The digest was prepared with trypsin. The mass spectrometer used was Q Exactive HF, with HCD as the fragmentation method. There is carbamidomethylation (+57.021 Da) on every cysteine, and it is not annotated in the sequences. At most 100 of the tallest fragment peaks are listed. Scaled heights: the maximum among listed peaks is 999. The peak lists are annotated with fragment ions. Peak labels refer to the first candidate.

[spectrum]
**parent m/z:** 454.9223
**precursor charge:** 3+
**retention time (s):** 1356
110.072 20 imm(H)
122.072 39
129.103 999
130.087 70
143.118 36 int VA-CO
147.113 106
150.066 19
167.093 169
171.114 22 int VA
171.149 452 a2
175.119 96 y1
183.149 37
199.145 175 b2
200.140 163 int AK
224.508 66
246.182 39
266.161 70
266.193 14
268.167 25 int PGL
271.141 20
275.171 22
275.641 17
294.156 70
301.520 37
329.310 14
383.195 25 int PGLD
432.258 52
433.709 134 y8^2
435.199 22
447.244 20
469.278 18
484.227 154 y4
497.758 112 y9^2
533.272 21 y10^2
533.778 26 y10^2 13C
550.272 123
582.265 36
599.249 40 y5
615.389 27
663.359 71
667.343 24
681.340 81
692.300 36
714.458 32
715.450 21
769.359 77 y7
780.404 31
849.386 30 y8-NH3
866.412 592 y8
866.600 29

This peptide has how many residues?
13 residues in total.

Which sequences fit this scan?
VVVAKPGLDGHDR [0.99]

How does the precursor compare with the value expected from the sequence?
theoretical_mz=454.9211; error=+2.6 ppm.

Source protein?
Cobalamin B12-binding domain-containing protein (OGH68_22315, A0ABY6IA90), residues 9 to 21.

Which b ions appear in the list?
b2.